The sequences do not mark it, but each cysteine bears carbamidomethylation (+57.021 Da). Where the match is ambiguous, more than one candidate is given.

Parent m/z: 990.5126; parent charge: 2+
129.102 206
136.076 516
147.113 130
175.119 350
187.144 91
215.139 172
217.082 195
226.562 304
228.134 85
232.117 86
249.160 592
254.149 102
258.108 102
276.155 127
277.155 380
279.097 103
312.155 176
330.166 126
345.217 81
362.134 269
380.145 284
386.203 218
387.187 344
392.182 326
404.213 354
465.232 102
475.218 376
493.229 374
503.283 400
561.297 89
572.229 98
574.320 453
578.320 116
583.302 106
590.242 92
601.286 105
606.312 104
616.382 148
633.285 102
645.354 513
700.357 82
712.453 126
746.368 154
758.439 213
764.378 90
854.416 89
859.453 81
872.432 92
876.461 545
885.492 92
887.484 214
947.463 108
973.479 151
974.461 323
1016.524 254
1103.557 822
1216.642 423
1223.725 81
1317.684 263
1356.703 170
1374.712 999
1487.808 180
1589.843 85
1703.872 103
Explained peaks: 129.10 y1-H2O, 136.08 immonium Y, 147.11 y1, 187.14 internal-TL-CO, 215.14 internal-TL, 217.08 internal-DT, 228.13 internal-VQ, 249.16 a2, 258.11 internal-QE, 276.16 y2, 277.16 b2, 279.10 internal-YD, 312.16 internal-DTL-H2O, 330.17 internal-DTL, 362.13 internal-YDT-H2O, 380.15 internal-YDT, 386.20 y3-H2O, 387.19 y3-NH3, 392.18 b3, 404.21 y3, 465.23 a4, 475.22 b4-H2O, 493.23 b4, 503.28 y4, 574.32 y5, 578.32 a5, 606.31 b5, 645.35 y6, 746.37 b7-H2O, 758.44 y7, 764.38 b7, 859.45 b8-H2O, 887.48 y8, 1016.52 y9, 1103.56 y10, 1216.64 y11, 1317.68 y12, 1356.70 y13-H2O, 1374.71 y13, 1487.81 y14, 1703.87 y16
Best hit: IYDTLGTLSEQ[Deamidated]IAAVQEK
Estimated confidence: confident, 99%
Modified residues: deamidation on Q11
Elemental formula: C87H142N20O32
Monoisotopic mass: 1979.0099 Da
Precursor error: +0.4 ppm
Explained intensity: 77%
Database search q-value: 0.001
Protein match: Uncharacterized protein (Ferpe_1916, H9UEM2)
Protein positions: 148-165
Stretches of unproven order: I1-Y2

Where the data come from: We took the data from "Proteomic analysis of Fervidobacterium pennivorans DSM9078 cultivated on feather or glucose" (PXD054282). Biological source: Fervidobacterium pennivorans DSM 9078. Protein cleavage by trypsin. Instrument of acquisition: Orbitrap Exploris 480.